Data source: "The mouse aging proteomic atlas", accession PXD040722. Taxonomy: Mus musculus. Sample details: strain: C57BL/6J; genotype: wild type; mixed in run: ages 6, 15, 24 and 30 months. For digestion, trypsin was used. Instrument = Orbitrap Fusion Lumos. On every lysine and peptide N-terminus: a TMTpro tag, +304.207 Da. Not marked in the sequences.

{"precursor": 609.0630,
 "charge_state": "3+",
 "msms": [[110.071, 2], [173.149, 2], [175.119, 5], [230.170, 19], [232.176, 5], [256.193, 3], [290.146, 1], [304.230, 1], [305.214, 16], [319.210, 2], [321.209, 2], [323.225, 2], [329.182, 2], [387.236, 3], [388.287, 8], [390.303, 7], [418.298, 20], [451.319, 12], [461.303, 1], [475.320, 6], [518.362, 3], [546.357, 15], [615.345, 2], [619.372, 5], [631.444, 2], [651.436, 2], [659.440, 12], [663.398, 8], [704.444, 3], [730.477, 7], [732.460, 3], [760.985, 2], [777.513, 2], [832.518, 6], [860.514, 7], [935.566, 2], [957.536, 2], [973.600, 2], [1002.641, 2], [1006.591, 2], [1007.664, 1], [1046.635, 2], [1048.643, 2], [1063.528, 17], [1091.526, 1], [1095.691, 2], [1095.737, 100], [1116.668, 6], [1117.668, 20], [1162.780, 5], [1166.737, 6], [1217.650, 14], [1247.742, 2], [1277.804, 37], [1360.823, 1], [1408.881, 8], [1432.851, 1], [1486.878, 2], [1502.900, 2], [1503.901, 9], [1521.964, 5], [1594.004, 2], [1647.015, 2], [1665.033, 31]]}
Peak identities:
y1: 451.319
y3: 663.398
y4: 1095.691
y5: 1166.737
y8++: 704.444
b1: 418.298
b2: 475.320
b3: 546.357
b4: 659.440
b5: 730.477
b6: 1162.780
b7: 1277.804
a1: 390.303
a3: 518.362
a4: 631.444
internal AKD: 619.372
internal IAKD: 732.460
intact tag: 305.214
Match: LGAIAKDPK (prob. 0.99)
Formula: C65[13C]21H148N14[15N]6O21; Mass error: +0.9 ppm; Explained intensity: 35%; Bonds covered: 8 of 8; Protein: Collagen alpha-2(VI) chain (Col6a2, Q02788); Residues: 660-668